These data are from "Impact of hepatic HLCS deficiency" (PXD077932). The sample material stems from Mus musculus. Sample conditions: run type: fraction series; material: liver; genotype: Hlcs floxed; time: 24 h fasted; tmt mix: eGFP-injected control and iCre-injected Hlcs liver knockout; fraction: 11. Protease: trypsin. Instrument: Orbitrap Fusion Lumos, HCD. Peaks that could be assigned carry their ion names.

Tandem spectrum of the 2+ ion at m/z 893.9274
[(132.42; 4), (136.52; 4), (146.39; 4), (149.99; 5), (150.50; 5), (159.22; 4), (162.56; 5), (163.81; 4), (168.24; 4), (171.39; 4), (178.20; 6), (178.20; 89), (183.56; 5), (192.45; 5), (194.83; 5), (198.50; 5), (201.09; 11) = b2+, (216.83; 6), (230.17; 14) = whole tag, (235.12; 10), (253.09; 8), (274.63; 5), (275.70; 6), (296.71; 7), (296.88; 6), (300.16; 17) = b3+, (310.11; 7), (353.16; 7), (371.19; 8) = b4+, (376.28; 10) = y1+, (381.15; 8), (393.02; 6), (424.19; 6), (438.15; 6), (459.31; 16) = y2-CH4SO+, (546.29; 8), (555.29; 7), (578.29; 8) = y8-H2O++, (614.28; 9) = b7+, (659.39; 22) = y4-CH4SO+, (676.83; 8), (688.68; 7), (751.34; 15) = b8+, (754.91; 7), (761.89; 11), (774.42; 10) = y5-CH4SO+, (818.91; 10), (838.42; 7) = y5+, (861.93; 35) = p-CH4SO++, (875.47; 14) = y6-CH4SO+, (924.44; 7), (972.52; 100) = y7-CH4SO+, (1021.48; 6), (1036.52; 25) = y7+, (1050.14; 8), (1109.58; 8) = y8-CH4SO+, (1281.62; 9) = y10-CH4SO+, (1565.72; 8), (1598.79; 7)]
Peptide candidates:
1. AEVAAGDHPTDAEM[+15.9949]K[+229.1629] [99%]
PTMs: oxidation on M14 and a TMT 6/10/11-plex tag on K15; Calculated monoisotopic mass: 1785.8406 Da; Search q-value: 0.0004; Source protein: Peptidyl-prolyl cis-trans isomerase FKBP4 (Fkbp4, P30416); Precursor neutral mass: 1785.840 Da; Order not fixed by the main ion series: A1-E2, A5-D7, P9-T10, D11-M14